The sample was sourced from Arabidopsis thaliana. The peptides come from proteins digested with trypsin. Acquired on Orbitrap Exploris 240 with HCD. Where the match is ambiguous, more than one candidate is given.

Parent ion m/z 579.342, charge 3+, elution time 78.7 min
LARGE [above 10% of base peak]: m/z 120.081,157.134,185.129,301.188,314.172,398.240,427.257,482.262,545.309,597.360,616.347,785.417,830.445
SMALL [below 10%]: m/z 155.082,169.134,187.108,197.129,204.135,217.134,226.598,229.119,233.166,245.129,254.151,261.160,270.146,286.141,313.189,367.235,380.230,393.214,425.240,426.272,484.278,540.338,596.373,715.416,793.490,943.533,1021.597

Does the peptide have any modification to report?
Yes, modified as follows: deamidation on Q3.

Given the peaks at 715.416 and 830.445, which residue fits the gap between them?
Measured gap 115.029 versus residue mass 115.027: a match to aspartate (D).

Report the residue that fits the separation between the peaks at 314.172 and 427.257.
The peaks are 113.085 apart, matching leucine or isoleucine (L/I) with residue mass 113.084.

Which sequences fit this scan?
  IAQ[Deamidated]IIGPVLDVAFPPGK (prob. 95%)

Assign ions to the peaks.
204.135: y2 +GK
301.188: y3 +P
398.240: y4 +P
545.309: y5 +F
616.347: y6 +A
715.416: y7 +V
830.445: y8 +D
943.533: y9 +L
185.129: b2 +IA
314.172: b3 +Q[Deamidated]
427.257: b4 +I
540.338: b5 +I
597.360: b6 +G
793.490: b8 +PV
1021.597: b10 +LD
187.108: y2-NH3
380.230: y4-H2O
157.134: a2
155.082: int GP
169.134: int PV-CO
197.129: int PV
217.134: int FP-CO
229.119: int LD
245.129: int FP
254.151: int GPV
286.141: int DVA
367.235: int IGPV
425.240: int PVLD
120.081: imm F

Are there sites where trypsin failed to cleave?
None were missed.

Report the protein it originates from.
ATP synthase subunit beta, chloroplastic (atpB, P19366), residues 23 to 39.

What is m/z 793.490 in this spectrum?
At m/z 793.490: b8, corresponding to the first 8 residues (IAQIIGPV), charge 1+.